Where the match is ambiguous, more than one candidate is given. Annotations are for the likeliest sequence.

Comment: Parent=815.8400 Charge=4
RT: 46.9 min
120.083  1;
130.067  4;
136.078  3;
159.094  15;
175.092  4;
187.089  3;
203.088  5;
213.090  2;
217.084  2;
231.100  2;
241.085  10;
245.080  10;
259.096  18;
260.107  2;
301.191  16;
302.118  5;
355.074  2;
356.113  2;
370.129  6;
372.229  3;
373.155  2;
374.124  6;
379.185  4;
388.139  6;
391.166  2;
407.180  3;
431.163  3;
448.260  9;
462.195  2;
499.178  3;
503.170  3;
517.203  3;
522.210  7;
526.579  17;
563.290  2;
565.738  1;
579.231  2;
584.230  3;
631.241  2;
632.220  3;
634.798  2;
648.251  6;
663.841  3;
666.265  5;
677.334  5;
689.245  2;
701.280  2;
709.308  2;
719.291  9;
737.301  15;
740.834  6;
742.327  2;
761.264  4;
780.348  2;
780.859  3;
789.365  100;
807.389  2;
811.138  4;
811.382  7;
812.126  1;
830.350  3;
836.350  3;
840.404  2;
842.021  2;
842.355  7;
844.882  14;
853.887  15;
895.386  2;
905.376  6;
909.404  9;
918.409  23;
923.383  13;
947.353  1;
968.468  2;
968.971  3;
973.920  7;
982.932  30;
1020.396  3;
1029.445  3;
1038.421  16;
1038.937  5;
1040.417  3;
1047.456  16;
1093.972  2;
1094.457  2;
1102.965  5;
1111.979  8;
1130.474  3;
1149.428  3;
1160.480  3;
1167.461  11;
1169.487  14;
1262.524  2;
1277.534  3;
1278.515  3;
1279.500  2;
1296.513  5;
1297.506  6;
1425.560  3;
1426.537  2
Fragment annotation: 789.365 -> y13^2 | 982.932 -> y16^2 | 918.409 -> y15^2 | 259.096 -> int. EE | 526.579 -> y13^3 | 1038.421 -> b10 | 1047.456 -> y17^2 | 301.191 -> y3 | 159.094 -> imm. W | 737.301 -> b8 | 853.887 -> y14^2 | 844.882 -> y14-H2O^2 | 1169.487 -> y19^2 | 923.383 -> b9 | 1167.461 -> b11 | 245.080 -> int. DE | 241.085 -> int. EE-H2O | 719.291 -> b8-H2O | 909.404 -> y15-H2O^2 | 448.260 -> y4 | 1111.979 -> y18^2 | 973.920 -> y16-H2O^2 | 522.210 -> b5 | 740.834 -> y12^2 | 648.251 -> b7-H2O | 370.129 -> int. EEE-H2O | 1297.506 -> b12 iso1 | 905.376 -> b9-H2O | 388.139 -> int. EEE | 374.124 -> int. DEE | 666.265 -> b7 | 677.334 -> y6 | 1038.937 -> y17-NH3^2 | 1102.965 -> y18-H2O^2 | 302.118 -> int. WD | 203.088 -> b2 | 1296.513 -> b12 | 379.185 -> a4 | 175.092 -> a2 | 1425.560 -> b13 | 1020.396 -> b10-H2O | 407.180 -> b4 | 431.163 -> int. WDE | 780.859 -> y13-NH3^2 | 136.078 -> imm. Y | 503.170 -> int. DEEE | 1160.480 -> y19-H2O^2 | 231.100 -> int. EE-CO | 1262.524 -> y20^2 | 260.107 -> b3 | 840.404 -> y7 | 213.090 -> int. PD | 842.021 -> y20^3 | 391.166 -> int. AGFD | 356.113 -> int. DEE-H2O | 217.084 -> int. DE-CO | 895.386 -> a9 | 563.290 -> y5 | 579.231 -> b6 | 709.308 -> a8 | 634.798 -> y10^2 | 373.155 -> int. AWD | 120.083 -> imm. F
Peptide call: MAGFDGSAWDEEEEEPPDHQYYNDFPGK, 0.99
Modified residues: none | Formula: C144H190N34O52S | Precursor mass error: +9.8 ppm | Explained intensity: 84% | Backbone bonds with an ion: 21 of 27 | Source protein: SHC-transforming protein 1 (SHC1, P29353) | Protein's organism: Homo sapiens | Order not shown by the fragments: M1-A2, P17-D18, H19-Y21, P26-K28

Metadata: The sample is from Homo sapiens. The digestion used trypsin. Fragmentation = HCD.